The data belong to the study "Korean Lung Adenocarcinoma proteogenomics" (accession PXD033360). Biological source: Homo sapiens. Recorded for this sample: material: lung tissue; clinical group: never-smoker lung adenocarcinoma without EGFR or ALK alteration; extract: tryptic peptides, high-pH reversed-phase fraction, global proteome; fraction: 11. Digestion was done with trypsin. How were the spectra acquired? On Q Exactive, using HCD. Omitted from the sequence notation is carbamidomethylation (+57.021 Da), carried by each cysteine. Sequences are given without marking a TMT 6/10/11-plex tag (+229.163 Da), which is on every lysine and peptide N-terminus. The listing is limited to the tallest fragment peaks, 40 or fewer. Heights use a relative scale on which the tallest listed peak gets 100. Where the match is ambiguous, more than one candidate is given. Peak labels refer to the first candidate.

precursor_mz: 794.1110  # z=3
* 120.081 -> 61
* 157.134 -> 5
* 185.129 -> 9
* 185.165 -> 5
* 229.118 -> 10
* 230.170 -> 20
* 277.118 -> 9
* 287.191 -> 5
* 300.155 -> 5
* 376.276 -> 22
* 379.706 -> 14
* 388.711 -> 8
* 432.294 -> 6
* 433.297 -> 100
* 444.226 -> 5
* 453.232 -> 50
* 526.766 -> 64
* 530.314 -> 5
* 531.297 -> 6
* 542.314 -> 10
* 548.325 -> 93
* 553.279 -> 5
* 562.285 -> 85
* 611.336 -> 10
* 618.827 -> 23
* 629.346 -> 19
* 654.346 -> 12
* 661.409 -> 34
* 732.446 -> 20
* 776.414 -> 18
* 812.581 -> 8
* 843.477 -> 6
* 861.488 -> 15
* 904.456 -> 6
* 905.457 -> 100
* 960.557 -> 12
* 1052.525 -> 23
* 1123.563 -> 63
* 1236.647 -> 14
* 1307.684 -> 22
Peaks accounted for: 376.276 is y1 +K, 433.297 is y2 +G, 548.325 is y3 +N[+0.9840], 661.409 is y4 +L, 732.446 is y5 +A, 861.488 is y6 +E, 960.557 is y7 +V, 287.191 is b1 +G, 542.314 is b4 +PGT, 629.346 is b5 +S, 776.414 is b6 +F, 905.457 is b7 +E, 1052.525 is b8 +F, 1123.563 is b9 +A, 1236.647 is b10 +L, 1307.684 is b11 +A, 530.314 is y3-H2O, 531.297 is y3-NH3, 843.477 is y6-H2O, 611.336 is b5-H2O, 157.134 is int AL-CO, 185.129 is int AL, 229.118 is int VE, 277.118 is int FE, 300.155 is int VEA, 120.081 is imm. F, 230.170 is tag ion
Putative peptide: GPGTSFEFALAIVEALN[+0.9840]GK (prob. 0.99)
Bonds covered: 16 of 18; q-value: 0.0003; Protein: Parkinson disease protein 7 (PARK7, Q99497); Organism: Homo sapiens; Precursor neutral mass: 2379.311 Da